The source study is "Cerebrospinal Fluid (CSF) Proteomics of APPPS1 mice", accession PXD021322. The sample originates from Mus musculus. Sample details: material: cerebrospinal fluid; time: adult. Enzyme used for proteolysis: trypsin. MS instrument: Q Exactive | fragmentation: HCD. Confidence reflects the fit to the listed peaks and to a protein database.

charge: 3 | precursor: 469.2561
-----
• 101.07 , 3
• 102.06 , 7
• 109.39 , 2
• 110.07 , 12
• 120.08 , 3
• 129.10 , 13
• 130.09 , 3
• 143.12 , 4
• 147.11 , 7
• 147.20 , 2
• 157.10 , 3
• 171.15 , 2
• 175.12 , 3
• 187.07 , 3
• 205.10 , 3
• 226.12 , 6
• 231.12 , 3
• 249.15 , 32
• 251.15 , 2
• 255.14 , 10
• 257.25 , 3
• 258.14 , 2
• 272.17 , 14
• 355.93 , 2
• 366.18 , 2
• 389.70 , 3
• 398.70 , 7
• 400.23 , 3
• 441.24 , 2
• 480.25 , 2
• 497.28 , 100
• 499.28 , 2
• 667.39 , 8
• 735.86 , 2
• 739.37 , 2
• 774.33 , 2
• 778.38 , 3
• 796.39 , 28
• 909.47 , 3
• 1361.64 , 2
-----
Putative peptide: KHLSSGEGLPQPR
How sure: very high, 99%
Could also be: n/a
Monoisotopic mass: 1404.7474 Da
Error: -0.6 ppm
Matched intensity: 80%
Bonds covered: 6 of 12
Organism: Mus musculus
Observed mass: 1404.746 Da
Residues the ladder does not order: K1-E7
Fragment assignments:
  101.07 imm(Q)
  102.06 imm(E)
  110.07 imm(H)
  175.12 y1
  187.07 internal-GE
  226.12 internal-PQ
  249.15 y4++
  251.15 internal-HL
  255.14 y2-NH3
  272.17 y2
  389.70 b8-H2O++
  398.70 b8++
  400.23 y3
  480.25 y4-NH3
  497.28 y4
  667.39 y6
  739.37 b7
  778.38 b8-H2O
  796.39 b8
  909.47 b9